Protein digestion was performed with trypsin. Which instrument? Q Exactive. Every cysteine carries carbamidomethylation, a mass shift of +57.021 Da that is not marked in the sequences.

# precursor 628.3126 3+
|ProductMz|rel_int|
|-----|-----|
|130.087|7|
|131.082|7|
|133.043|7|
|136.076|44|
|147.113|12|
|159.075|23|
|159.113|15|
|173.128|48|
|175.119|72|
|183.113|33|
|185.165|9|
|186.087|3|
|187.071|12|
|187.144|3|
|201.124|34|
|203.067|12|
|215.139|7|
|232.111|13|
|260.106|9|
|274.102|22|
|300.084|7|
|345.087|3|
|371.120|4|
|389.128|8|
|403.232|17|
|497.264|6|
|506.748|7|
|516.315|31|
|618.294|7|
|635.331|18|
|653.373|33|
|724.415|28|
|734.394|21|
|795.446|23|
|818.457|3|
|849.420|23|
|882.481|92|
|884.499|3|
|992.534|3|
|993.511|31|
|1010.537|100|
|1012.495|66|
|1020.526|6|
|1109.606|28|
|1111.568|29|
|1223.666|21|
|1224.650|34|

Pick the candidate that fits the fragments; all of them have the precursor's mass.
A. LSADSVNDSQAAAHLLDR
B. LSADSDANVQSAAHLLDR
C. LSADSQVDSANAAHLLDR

LSADSDANVQSAAHLLDR, labeled B.

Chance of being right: 99%
Matched peaks: y1 +R (175.12) | y3 +LD (403.23) | y4 +L (516.32) | y5 +H (653.37) | y6 +A (724.42) | y7 +A (795.45) | y8 +S (882.48) | y9 +Q (1010.54) | y10 +V (1109.61) | b2 +LS (201.12) | y9-H2O (992.53) | y9-NH3 (993.51) | y9-NH3^2+ (497.26) | b2-H2O (183.11) | a2 (173.13) | int SA-CO (131.08) | int SA (159.08) | int AN (186.09) | int AD (187.07) | int DS (203.07) | int SAD (274.10) | int ADSD (389.13)